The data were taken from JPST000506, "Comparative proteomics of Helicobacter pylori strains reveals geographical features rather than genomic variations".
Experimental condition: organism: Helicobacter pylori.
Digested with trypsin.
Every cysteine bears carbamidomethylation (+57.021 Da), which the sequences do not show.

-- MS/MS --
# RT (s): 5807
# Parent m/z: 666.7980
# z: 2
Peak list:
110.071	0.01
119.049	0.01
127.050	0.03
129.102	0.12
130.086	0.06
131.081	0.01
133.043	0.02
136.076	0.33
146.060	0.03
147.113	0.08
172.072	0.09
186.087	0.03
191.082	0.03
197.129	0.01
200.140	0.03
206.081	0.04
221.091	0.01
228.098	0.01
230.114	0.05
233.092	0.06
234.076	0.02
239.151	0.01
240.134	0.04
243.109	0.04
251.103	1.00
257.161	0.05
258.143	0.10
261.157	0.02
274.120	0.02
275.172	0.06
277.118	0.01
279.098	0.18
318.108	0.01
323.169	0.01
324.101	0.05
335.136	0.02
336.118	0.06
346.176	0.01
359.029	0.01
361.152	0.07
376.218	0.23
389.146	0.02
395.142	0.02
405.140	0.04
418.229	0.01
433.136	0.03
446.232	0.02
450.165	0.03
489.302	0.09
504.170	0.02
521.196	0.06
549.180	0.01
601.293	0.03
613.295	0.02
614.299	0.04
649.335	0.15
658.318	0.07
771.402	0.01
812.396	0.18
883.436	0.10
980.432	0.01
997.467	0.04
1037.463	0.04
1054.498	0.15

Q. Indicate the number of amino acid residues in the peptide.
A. The peptide has 11 residues.

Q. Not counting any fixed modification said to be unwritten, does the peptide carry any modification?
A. No, none.

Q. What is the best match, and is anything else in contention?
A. DYGNAYCITQK
Assignment confidence: confident

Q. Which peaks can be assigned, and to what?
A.
- 251.103: a2
- 136.076: immonium Y
- 376.218: y3
- 279.098: b2
- 812.396: y6
- 1054.498: y9
- 649.335: y5
- 129.102: y1-H2O
- 883.436: y7
- 258.143: y2-NH3
- 172.072: int(GN)
- 489.302: y4
- 147.113: y1
- 521.196: b5
- 130.086: y1-NH3
- 336.118: b3
- 275.172: y2
- 324.101: int(YC)
- 230.114: int(TQ)
- 257.161: y2-H2O
- 1037.463: y9-NH3
- 997.467: y8
- 243.109: int(GNA)
- 186.087: int(NA)
- 450.165: b4
- 433.136: b4-NH3
- 133.043: immonium C(cam)
- 335.136: int(YGN)
- 504.170: b5-NH3
- 274.120: int(CI)
- 318.108: b3-H2O
- 221.091: int(YG)

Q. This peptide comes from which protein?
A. Aspartate carbamoyltransferase catalytic subunit (pyrB, Q9ZM81, Helicobacter pylori), residues 239 to 249.